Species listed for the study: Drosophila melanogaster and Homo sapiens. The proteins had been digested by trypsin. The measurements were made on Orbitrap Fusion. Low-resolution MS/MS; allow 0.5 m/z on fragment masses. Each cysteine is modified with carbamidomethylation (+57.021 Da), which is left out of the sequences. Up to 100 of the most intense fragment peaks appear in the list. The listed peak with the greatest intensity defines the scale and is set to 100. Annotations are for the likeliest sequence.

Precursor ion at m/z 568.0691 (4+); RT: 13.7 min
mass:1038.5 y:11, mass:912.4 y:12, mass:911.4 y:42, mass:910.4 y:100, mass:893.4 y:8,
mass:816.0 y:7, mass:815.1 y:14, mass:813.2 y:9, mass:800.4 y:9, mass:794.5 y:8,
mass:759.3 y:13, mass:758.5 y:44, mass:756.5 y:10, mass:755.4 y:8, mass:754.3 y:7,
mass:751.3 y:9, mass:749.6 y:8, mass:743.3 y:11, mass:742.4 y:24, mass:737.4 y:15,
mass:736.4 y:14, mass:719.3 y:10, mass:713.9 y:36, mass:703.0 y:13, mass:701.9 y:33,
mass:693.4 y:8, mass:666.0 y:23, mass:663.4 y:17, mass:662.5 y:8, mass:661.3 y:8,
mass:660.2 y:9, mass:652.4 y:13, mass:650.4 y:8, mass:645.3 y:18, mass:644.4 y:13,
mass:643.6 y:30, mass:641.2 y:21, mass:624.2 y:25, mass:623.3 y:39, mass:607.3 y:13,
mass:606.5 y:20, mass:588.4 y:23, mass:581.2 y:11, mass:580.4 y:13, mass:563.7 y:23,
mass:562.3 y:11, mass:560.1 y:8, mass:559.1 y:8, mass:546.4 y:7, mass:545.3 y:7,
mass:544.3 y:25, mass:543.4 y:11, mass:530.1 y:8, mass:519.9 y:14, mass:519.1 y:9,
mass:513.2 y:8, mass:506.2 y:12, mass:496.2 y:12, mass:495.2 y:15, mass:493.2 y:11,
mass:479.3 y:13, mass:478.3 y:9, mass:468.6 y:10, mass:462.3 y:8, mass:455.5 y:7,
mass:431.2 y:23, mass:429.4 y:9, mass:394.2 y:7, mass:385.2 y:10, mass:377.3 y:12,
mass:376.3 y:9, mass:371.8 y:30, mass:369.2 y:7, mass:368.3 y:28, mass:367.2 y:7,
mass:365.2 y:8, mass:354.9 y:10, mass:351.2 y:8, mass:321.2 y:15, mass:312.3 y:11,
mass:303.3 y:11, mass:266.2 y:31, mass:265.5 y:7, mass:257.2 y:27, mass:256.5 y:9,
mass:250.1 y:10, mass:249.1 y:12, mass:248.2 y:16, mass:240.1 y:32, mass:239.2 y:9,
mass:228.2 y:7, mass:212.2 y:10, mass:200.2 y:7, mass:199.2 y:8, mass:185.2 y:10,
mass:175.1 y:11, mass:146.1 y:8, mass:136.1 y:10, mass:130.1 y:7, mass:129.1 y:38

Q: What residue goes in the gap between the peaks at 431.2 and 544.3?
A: That is a gap of 113.1, so it matches leucine or isoleucine (L/I) (residue mass 113.1).

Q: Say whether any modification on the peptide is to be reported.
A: Nope.

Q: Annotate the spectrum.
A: 175.1 is y1 +R | 431.2 is y3 +QQ | 544.3 is y4 +L | 645.3 is y5 +T | 742.4 is y6 +P | 910.4 is y8 +PA | 519.9 is y9²⁺ +K | 588.4 is y10²⁺ +H | 652.4 is y11²⁺ +Q | 701.9 is y12²⁺ +V | 758.5 is y13²⁺ +L | 815.1 is y14²⁺ +I | 257.2 is b2 +QQ | 129.1 is b2²⁺ | 385.2 is b3 +Q | 513.2 is b4 +Q | 641.2 is b5 +Q | 754.3 is b6 +I | 893.4 is y8-NH3 | 643.6 is y11-H2O²⁺ | 240.1 is b2-NH3 | 367.2 is b3-H2O | 495.2 is b4-H2O | 623.3 is b5-H2O | 736.4 is b6-H2O | 737.4 is b6-NH3 | 755.4 is b13-H2O²⁺ | 563.7 is precursor-H2O⁴⁺ | 545.3 is y4 iso1 | 743.3 is y6 iso1 | 911.4 is y8 iso1

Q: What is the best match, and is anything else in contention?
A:
1. QQQQQILVQHKPAPTLQQR: almost certain

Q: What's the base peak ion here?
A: Peak m/z 910.4 -> y8: the last 8 residues (PAPTLQQR), charge 1+.

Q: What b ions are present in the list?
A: b2, b3, b4, b5 and b6.